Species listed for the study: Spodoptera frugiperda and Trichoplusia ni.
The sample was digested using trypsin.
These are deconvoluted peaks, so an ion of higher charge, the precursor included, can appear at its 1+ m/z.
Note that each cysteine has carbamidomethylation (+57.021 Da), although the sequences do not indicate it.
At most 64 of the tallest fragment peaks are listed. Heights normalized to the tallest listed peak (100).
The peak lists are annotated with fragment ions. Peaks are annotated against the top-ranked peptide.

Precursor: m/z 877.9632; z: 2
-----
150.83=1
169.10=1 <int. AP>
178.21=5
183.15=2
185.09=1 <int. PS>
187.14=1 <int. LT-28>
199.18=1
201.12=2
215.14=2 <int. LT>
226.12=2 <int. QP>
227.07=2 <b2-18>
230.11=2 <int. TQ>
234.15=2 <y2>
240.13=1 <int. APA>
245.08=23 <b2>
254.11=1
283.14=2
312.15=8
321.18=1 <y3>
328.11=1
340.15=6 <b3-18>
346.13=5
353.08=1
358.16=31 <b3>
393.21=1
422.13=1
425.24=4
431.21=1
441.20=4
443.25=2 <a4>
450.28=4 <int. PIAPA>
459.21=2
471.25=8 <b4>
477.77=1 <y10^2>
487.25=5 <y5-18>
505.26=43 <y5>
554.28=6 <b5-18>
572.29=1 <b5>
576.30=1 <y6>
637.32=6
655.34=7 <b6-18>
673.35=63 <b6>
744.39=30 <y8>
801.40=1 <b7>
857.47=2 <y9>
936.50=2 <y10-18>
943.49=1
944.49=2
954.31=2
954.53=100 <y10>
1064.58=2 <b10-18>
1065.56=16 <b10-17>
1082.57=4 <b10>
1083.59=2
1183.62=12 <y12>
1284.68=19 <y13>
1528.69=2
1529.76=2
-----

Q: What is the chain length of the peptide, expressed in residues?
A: 17 residues long.

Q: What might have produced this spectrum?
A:
- EDILTTQPIAPAPSSSK - near certain